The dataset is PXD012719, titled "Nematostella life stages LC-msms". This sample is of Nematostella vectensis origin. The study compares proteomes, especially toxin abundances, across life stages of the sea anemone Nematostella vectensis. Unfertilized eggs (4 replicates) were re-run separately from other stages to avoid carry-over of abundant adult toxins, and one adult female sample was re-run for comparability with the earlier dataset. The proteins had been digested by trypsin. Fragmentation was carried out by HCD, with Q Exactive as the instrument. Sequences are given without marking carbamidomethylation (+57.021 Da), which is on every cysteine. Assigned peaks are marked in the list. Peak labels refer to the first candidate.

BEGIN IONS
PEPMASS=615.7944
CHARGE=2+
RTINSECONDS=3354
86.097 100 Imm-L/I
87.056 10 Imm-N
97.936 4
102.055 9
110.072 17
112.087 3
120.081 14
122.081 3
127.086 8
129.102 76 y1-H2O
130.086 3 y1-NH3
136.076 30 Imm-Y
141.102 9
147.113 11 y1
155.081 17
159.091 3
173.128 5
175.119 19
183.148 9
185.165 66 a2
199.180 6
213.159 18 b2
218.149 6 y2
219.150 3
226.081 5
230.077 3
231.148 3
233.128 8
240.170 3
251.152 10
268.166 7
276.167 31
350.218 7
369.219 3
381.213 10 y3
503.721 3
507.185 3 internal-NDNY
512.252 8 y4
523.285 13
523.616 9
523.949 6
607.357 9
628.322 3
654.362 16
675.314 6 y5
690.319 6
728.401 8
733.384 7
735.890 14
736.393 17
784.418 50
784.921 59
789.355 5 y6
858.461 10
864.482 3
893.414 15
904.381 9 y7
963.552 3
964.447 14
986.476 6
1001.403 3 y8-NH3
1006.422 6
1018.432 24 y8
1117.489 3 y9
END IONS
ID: IVNDNYMYAK - 99%
Calculated monoisotopic mass: 1229.5751 Da | Precursor error: -0.7 ppm | Matched intensity: 45% | Source protein: Nucleolar protein 56 (NEMVEDRAFT_v1g170437, A7SGM6) | Taxon: Nematostella vectensis | Neutral mass: 1229.574 Da | Residues whose order the peaks leave open: none